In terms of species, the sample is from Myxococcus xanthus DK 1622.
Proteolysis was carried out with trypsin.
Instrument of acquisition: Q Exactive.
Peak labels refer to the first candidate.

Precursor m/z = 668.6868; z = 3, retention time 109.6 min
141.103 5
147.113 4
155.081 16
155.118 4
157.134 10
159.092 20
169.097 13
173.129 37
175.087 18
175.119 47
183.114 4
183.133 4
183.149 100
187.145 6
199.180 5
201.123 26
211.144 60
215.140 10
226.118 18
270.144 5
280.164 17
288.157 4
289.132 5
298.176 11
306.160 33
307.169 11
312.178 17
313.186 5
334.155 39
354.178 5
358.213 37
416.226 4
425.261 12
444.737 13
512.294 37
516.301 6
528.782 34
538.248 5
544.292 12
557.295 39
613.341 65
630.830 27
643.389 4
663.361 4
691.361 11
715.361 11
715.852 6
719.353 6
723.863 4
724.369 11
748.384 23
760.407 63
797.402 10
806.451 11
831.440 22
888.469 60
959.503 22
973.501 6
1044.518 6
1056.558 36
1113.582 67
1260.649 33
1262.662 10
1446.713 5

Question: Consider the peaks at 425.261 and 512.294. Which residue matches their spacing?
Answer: The gap is 87.033, which matches serine (S), residue mass 87.032.

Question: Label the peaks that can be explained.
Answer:
175.12,y1 +R
312.18,y2 +H
425.26,y3 +L
512.29,y4 +S
613.34,y5 +T
760.41,y6 +F
831.44,y7 +A
416.23,y7++
888.47,y8 +G
444.74,y8++
959.50,y9 +A
1056.56,y10 +P
528.78,y10++
1113.58,y11 +G
557.30,y11++
1260.65,y12 +F
630.83,y12++
723.86,y13++ +W
797.40,y14++ +F
201.12,b2 +LS
298.18,b3 +P
183.11,b2-H2O
280.16,b3-H2O
173.13,a2
141.10,internal-PA-CO
155.08,internal-GP
169.10,internal-PA
183.15,internal-PI-CO
211.14,internal-PI
226.12,internal-GPA
306.16,internal-FW-CO
334.16,internal-FW
358.21,internal-PIF
538.25,internal-FWFG
544.29,internal-PIFW
691.36,internal-PIFWF
748.38,internal-PIFWFG
159.09,immonium W

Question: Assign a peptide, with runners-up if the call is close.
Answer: LSPIFWFGPAGAFTSLHR
Certainty: 99%

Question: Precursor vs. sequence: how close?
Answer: -1.6 ppm, based on a calculated m/z of 668.6879.